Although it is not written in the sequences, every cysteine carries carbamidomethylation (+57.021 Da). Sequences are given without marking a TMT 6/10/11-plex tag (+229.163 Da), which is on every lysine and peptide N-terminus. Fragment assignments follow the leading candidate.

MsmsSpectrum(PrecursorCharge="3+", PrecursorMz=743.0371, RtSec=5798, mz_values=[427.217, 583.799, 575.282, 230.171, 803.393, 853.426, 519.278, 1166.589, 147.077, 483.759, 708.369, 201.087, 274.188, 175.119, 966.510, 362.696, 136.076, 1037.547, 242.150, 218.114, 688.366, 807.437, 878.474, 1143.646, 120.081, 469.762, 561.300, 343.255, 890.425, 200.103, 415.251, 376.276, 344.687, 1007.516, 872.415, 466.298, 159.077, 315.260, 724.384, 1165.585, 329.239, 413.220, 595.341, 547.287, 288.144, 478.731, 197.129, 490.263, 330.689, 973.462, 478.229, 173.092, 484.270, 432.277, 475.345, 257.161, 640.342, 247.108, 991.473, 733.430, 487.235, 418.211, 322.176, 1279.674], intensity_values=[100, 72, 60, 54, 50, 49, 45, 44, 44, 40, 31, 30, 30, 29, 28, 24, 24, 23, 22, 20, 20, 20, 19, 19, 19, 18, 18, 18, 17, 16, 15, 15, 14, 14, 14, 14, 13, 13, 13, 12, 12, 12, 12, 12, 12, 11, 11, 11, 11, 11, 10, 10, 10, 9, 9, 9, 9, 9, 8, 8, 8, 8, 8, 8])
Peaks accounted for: Imm-F at 120.081, y1 at 175.119, whole tag at 230.171, y2-NH3 at 257.161, y2 at 274.188, b2 at 415.251, y4 at 490.263, a3 at 547.287, y5 at 561.300, b3 at 575.282, b4 at 688.366, y6 at 708.369, b5 at 803.393, y7 at 807.437, b6-H2O at 872.415, y8 at 878.474, b6 at 890.425, b7-H2O at 973.462, b7 at 991.473, y9 at 1007.516, y11 at 1165.585
Ranking: {"ANCIDSTASAEAVFASEVR": "almost certain, 99%"}
Theoretical neutral mass: 2226.0790 Da
Mass error: +4.7 ppm
Share of listed intensity explained: 34%
Backbone bonds with an ion: 15 of 18
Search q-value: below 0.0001
Protein's organism: Mus musculus
Precursor neutral mass: 2226.089 Da

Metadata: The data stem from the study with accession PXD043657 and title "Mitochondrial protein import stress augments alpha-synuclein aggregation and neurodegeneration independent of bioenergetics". Species of origin: Mus musculus. Enzymatic digestion was performed using trypsin. Measured on Orbitrap Fusion Lumos.